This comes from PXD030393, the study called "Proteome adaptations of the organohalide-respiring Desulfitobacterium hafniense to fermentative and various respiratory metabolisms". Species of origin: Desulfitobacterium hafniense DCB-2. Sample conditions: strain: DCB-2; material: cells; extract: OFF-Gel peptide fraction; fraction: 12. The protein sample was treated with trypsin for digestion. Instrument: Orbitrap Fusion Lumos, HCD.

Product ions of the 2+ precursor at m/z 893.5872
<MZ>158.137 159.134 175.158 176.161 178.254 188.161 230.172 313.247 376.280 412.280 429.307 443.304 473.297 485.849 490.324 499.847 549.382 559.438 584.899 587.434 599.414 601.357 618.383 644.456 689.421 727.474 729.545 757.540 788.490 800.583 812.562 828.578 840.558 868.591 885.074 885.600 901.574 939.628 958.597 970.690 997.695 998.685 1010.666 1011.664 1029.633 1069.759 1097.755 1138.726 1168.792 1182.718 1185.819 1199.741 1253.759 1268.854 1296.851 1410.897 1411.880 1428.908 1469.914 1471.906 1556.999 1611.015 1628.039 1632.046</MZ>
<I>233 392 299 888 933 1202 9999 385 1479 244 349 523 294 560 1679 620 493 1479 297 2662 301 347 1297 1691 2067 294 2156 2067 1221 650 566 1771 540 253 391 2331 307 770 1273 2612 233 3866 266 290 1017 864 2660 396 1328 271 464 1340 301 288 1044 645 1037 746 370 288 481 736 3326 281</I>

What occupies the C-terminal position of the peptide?
Lysine (K).

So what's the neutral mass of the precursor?
Evaluating 2 × (m/z − 1.00728) gives 1785.160 Da.

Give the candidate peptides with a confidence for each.
(tmt)-K(tmt)GLAGLVAQNK(tmt) [0.99]

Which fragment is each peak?
230.17 [whole tag], 998.69 [b6], 587.43 [b1], 1097.76 [b7], 970.69 [a6], 885.60 [b5], 729.55 [a3], 689.42 [y4], 757.54 [b3], 828.58 [b4], 644.46 [b2], 490.32 [y2], 559.44 [a1], 376.28 [y1], 1199.74 [y10], 1168.79 [b8], 618.38 [y3], 958.60 [y7], 788.49 [y5], 1296.85 [b9], 1029.63 [y8], 1069.76 [a7], 800.58 [a4], 1410.90 [b10], 499.85 [b6²⁺], 443.30 [b5²⁺], 549.38 [b7²⁺], 885.07 [precursor-NH3²⁺], 601.36 [y3-NH3], 901.57 [y6], 584.90 [b8²⁺], 473.30 [y2-NH3], 1268.85 [a9], 1182.72 [y10-NH3]

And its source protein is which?
Methyl-accepting chemotaxis sensory transducer (Dhaf_0686, B8FVW4), residues 414 to 424.